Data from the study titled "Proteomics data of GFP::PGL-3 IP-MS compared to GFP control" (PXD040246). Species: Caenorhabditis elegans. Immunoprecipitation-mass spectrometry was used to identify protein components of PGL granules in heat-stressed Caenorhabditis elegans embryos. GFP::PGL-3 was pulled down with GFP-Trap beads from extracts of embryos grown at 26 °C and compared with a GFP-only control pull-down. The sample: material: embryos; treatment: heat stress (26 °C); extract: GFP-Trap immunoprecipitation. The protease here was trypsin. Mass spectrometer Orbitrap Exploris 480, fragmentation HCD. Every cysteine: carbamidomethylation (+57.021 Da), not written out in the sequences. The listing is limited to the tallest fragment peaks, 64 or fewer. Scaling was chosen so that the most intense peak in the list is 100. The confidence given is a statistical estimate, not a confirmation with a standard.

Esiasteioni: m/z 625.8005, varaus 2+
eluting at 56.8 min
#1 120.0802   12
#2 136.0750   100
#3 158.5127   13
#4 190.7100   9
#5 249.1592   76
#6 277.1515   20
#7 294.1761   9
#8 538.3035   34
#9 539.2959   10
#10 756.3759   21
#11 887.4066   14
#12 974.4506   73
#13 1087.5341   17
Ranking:
- YLSMMSPFFK	very high
Formula: C60H87N11O14S2; Cleavages seen: 5 of 9; From protein: BTB domain-containing protein (CELE_R10E4.1, Q21899); Protein positions: 167-176; Organism: Caenorhabditis elegans; Neutral mass: 1249.586 Da; Order not shown by the fragments: M5-S6, P7-K10
Peak assignments: 120.0802 immonium F, 136.0750 immonium Y, 249.1592 a(2), 277.1515 b(2), 538.3035 y(4), 756.3759 y(6), 887.4066 y(7), 974.4506 y(8), 1087.5341 y(9)